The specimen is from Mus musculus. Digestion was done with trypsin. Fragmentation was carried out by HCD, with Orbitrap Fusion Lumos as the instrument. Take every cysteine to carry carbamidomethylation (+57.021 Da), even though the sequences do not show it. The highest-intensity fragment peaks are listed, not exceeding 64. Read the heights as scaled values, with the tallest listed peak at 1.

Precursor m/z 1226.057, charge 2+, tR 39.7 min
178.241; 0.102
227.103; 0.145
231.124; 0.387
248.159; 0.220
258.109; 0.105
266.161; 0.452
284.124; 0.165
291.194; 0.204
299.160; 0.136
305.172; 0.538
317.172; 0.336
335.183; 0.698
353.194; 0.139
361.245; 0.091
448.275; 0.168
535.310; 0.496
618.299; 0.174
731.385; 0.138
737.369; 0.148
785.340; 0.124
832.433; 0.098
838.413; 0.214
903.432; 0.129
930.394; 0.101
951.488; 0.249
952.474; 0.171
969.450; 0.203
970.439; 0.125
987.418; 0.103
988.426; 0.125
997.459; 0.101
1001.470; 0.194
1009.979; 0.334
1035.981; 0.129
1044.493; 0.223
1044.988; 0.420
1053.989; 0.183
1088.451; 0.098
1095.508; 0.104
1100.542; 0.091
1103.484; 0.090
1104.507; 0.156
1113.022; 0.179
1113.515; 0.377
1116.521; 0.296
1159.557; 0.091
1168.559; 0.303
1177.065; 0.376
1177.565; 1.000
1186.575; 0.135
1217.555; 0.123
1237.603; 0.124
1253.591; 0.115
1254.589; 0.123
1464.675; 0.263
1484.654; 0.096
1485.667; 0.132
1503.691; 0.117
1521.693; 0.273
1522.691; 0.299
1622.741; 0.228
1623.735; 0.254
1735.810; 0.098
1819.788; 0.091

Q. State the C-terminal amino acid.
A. K = lysine.

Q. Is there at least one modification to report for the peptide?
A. Yes. Modification(s): phosphorylation on S3.

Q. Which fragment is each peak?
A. [(248.159, "y2"), (266.161, "b2"), (284.124, "int(PGE)"), (335.183, "b3-H3PO4"), (361.245, "y3"), (448.275, "y4"), (535.310, "y5"), (618.299, "b6-H3PO4"), (731.385, "b7-H3PO4"), (737.369, "y7"), (832.433, "b8-H3PO4"), (838.413, "y8"), (930.394, "b8"), (969.450, "y9"), (987.418, "b9"), (988.426, "b9 13C"), (1001.470, "y20-NH3 2+"), (1009.979, "y20 2+"), (1044.493, "y21-H3PO4 2+"), (1044.988, "y21-H3PO4 2+ 13C"), (1100.542, "b12-H3PO4"), (1113.022, "y22-H3PO4 2+"), (1113.515, "y22-H3PO4 2+ 13C"), (1116.521, "y10"), (1177.065, "p-H3PO4 2+"), (1177.565, "p-H3PO4 2+ 13C"), (1217.555, "p-NH3 2+"), (1237.603, "b13-H3PO4"), (1253.591, "y11"), (1254.589, "y11 13C"), (1464.675, "y14"), (1503.691, "y15-H2O"), (1521.693, "y15"), (1522.691, "y15 13C"), (1622.741, "y16"), (1623.735, "y16 13C"), (1735.810, "y17")]

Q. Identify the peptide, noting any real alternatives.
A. KHS(+79.97)PGEITGPGGHFMTSDSSLTK - high

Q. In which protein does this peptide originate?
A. Microtubule-associated protein 1A (Map1a, Q9QYR6), residues 1287 to 1309.